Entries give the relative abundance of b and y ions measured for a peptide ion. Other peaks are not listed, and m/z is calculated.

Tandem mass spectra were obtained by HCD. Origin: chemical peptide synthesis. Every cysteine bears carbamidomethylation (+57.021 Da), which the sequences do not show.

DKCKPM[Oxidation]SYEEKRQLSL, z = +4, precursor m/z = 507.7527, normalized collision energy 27
132.102 : 31 = y1+; 219.134 : 23 = y2+; 372.740 : 23 = y6++; 437.261 : 23 = y7++; 499.585 : 15 = y12+++;
578.244 : 15 = b9++; 595.627 : 100 = y14+++; 603.959 : 38 = b14+++; 632.970 : 77 = b15+++; 642.765 : 8 = b10++;
748.874 : 15 = y12++

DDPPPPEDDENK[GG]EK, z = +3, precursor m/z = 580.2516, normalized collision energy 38
147.113 : 14 = y1+; 231.061 : 28 = b2+; 276.155 : 14 = y2+; 328.114 : 10 = b3+; 425.167 : 9 = b4+;
518.293 : 23 = y3+; 522.219 : 4 = b5+; 609.268 : 32 = y9++; 632.336 : 25 = y4+; 657.794 : 100 = y10++;
706.320 : 32 = y11++; 748.315 : 20 = b7+; 754.847 : 13 = y12++; 761.379 : 14 = y5+; 876.406 : 11 = y6+;
991.433 : 19 = y7+; 1120.475 : 9 = y8+; 1217.528 : 30 = y9+; 1314.581 : 20 = y10+

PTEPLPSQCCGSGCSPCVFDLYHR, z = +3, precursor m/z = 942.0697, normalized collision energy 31
175.119 : 23 = y1+; 199.108 : 27 = b2+; 312.178 : 24 = y2+; 328.150 : 34 = b3+; 425.203 : 13 = b4+;
425.714 : 6 = y6++; 475.241 : 25 = y3+; 538.287 : 34 = b5+; 588.325 : 43 = y4+; 603.790 : 36 = y9++;
703.352 : 33 = y5+; 850.421 : 60 = y6+; 949.489 : 11 = y7+; 1010.461 : 8 = b9+; 1109.520 : 26 = y8+;
1143.961 : 100 = y19++; 1206.572 : 88 = y9+; 1249.029 : 35 = y21++; 1293.604 : 11 = y10+; 1510.657 : 11 = y12+

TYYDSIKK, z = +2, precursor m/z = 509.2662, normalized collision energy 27
147.113 : 4 = y1+; 265.118 : 28 = b2+; 275.208 : 4 = y2+; 377.211 : 3 = y6++; 428.182 : 1 = b3+;
458.742 : 10 = y7++; 475.324 : 7 = y4+; 543.209 : 1 = b4+; 590.351 : 14 = y5+; 753.414 : 100 = y6+;
916.477 : 8 = y7+